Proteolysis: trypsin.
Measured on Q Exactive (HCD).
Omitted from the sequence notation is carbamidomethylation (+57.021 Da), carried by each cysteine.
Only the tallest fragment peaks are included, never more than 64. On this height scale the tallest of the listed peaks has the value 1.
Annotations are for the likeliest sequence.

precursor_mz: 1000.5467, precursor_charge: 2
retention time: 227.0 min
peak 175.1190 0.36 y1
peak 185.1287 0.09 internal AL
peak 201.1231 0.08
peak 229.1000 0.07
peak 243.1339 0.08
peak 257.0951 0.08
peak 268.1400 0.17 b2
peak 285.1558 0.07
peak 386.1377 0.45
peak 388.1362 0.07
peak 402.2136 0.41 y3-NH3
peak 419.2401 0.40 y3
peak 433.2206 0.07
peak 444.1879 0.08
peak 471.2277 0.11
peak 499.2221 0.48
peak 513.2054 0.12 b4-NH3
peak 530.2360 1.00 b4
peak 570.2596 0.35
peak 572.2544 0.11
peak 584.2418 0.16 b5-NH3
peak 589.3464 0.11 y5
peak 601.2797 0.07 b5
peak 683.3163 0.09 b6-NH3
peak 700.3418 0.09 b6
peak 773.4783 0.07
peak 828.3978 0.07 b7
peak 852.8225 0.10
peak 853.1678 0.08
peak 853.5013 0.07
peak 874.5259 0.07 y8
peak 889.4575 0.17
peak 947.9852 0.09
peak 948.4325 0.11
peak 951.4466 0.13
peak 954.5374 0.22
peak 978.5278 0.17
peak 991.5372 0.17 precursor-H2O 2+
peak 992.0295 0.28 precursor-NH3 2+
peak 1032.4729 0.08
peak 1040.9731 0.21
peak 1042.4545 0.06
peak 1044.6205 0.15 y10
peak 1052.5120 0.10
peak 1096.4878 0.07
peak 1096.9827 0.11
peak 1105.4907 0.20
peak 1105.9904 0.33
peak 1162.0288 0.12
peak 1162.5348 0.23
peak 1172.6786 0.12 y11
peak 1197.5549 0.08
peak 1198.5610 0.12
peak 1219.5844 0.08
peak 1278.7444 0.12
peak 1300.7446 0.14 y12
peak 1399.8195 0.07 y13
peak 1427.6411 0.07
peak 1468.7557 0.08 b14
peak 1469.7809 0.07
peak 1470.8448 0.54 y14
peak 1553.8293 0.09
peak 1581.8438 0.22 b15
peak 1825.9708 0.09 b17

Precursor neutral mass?
Multiplying (m/z − 1.00728) by 2 gives a neutral mass of 1999.079 Da.

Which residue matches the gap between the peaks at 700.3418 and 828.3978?
The spacing comes out at 128.0560. That corresponds to glutamine (Q), residue mass 128.0586.

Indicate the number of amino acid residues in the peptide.
It contains 18 residues.

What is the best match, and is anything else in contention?
[Gln->pyro-Glu]-QRFDAVQQGLTALGIPFR [90%]

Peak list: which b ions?
b2, b4, b5, b6, b7, b14, b15 and b17.